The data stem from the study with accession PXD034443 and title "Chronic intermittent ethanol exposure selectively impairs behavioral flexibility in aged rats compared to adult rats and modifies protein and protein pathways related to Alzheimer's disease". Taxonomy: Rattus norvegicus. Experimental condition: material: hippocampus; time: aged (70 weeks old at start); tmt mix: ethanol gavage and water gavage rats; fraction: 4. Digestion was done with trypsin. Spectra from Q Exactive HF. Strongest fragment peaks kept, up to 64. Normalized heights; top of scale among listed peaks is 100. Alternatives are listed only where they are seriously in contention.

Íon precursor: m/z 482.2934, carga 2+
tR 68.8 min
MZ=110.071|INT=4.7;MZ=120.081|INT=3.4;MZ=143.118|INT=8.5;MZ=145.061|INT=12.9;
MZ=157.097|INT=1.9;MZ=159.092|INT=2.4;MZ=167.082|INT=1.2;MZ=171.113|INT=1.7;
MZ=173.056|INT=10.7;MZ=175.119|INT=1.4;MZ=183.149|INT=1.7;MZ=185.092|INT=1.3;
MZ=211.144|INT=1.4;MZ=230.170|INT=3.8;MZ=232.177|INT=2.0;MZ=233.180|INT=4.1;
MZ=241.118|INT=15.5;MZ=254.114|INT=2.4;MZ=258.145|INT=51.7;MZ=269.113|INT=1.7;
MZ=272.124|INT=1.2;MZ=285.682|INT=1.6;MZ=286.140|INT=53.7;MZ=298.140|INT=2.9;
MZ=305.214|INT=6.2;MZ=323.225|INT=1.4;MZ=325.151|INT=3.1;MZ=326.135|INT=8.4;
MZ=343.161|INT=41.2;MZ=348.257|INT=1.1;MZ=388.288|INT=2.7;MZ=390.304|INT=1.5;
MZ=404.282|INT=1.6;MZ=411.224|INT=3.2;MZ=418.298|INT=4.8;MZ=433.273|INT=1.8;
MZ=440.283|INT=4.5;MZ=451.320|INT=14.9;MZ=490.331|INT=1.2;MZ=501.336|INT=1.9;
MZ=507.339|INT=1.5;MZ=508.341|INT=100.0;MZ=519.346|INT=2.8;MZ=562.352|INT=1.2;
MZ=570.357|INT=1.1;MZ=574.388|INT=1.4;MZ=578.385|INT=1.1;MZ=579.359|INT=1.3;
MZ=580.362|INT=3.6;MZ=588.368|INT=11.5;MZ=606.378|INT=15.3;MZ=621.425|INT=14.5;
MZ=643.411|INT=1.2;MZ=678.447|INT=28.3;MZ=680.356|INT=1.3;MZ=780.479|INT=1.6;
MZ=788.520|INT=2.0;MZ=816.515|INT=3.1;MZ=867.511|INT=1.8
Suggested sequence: [Acetyl]-GVSGLGK[TMTpro]
Assignment confidence: highly likely
Mods: acetylation on the N-terminus and a TMTpro tag on K7
Calculated monoisotopic mass: 962.5721 Da
Mass error: +0.1 ppm
Residues whose order the peaks leave open: G1-S3
Peak assignments: {"145.061": "SG internal", "171.113": "a2", "258.145": "a3", "286.140": "b3", "305.214": "whole tag", "325.151": "b4-H2O", "343.161": "b4", "451.320": "y1", "490.331": "y2-H2O", "508.341": "y2", "621.425": "y3", "678.447": "y4"}